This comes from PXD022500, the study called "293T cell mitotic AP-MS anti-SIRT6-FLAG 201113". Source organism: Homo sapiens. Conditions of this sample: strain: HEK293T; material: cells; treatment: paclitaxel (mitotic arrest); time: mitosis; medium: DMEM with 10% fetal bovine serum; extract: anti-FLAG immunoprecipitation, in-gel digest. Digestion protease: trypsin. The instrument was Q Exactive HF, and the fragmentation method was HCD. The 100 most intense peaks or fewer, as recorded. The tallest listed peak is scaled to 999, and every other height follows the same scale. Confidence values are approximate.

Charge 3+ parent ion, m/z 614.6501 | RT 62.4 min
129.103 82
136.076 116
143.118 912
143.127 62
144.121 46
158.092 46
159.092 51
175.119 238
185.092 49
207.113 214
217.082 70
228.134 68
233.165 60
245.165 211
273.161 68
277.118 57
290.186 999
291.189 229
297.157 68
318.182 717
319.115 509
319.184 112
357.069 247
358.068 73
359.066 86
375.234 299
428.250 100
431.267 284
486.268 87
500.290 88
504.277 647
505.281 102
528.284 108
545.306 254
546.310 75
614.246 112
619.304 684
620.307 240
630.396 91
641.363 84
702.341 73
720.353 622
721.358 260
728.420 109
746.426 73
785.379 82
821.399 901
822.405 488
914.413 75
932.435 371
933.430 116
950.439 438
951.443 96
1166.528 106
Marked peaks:
- y(1) +R, 175.119
- y(3) +SL, 375.234
- y(4) +E, 504.277
- y(5) +D, 619.304
- y(6) +T, 720.353
- y(7) +T, 821.399
- y(8) +E, 950.439
- b(2) +[Carbamidomethyl]-LF, 318.182
- b(3) +I, 431.267
- b(5) +GG, 545.306
- y(1)-NH3, 158.092
- y(4)-H2O, 486.268
- y(6)-H2O, 702.341
- y(8)-H2O, 932.435
- y(10)-H2O, 1166.528
- a(1), 143.118
- a(2), 290.186
- internal TD, 217.082
- internal IGG, 228.134
- internal FE, 277.118
- a(1) 13C, 144.121
- a(2) 13C, 291.189
- b(2) 13C, 319.184
- y(4) 13C, 505.281
- b(5) 13C, 546.310
- y(5) 13C, 620.307
- y(6) 13C, 721.358
- y(7) 13C, 822.405
- y(8)-H2O 13C, 933.430
- y(8) 13C, 951.443
Likeliest peptide: [Carbamidomethyl]-LFIGGLSFETTDESLR
Posterior probability: 70%
Not ruled out: other (prob. 30%)
Observed mass: 1840.928 Da